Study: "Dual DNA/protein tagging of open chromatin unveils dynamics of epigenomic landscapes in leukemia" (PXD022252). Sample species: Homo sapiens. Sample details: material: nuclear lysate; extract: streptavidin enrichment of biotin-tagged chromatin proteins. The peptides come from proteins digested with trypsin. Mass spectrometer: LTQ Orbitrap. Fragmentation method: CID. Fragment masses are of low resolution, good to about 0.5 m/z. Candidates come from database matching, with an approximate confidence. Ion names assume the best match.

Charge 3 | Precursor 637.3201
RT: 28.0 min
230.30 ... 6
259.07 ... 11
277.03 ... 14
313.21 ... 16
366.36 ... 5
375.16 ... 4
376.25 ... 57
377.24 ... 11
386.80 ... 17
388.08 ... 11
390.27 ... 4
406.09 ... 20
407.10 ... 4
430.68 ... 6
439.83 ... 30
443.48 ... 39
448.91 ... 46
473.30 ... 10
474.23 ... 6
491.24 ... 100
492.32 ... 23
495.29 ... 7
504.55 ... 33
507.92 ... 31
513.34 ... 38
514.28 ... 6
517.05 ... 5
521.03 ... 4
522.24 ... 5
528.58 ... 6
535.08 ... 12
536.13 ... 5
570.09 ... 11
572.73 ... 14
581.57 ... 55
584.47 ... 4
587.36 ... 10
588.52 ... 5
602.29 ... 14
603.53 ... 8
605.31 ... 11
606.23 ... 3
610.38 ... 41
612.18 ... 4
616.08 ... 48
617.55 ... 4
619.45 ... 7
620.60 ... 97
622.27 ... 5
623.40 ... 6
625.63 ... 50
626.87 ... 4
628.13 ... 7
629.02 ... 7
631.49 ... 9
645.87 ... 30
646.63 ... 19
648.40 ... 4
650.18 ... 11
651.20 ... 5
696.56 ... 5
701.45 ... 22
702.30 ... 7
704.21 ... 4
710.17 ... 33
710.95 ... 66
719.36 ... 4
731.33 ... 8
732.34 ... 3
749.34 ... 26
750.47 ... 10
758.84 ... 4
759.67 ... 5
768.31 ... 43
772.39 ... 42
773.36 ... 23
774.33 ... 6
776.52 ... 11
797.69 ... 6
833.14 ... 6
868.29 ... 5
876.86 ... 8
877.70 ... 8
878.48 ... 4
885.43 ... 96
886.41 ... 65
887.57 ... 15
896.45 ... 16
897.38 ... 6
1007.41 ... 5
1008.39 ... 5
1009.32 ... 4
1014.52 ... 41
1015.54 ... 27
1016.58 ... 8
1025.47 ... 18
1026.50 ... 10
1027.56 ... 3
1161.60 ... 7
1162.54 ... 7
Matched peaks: [(375.16, "y4^2"), (376.25, "y1"), (377.24, "y1+i"), (386.80, "b5^2"), (443.48, "b6^2"), (448.91, "y5^2"), (473.30, "y2-H2O"), (491.24, "y2"), (492.32, "y2+i"), (507.92, "b7^2"), (513.34, "y6^2"), (570.09, "y7^2"), (581.57, "b8^2"), (587.36, "b3"), (588.52, "b3+i"), (602.29, "y3-H2O"), (605.31, "y8^2"), (631.49, "p-H2O^3"), (645.87, "b9^2"), (701.45, "b10-H2O^2 or b4"), (710.17, "b10^2"), (731.33, "y4-H2O"), (749.34, "y4"), (750.47, "y4+i"), (768.31, "b11^2"), (772.39, "b5"), (773.36, "b5+i"), (776.52, "y11^2"), (885.43, "b6"), (886.41, "b6+i"), (896.45, "y5"), (897.38, "y5+i"), (1007.41, "y6-H2O"), (1014.52, "b7"), (1015.54, "b7+i"), (1025.47, "y6"), (1026.50, "y6+i"), (1161.60, "b8")]
Peptide matches:
1) [+229.1629]-EDINAIEM[+15.9949]EEDK[+229.1629] - 0.99
Mods: a TMT 6/10/11-plex tag on the N-terminus, oxidation on M8 and a TMT 6/10/11-plex tag on K12 | Theoretical neutral mass: 1908.9392 Da | Error: -0.4 ppm | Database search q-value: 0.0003 | Taxon: Homo sapiens | Precursor neutral mass: 1908.938 Da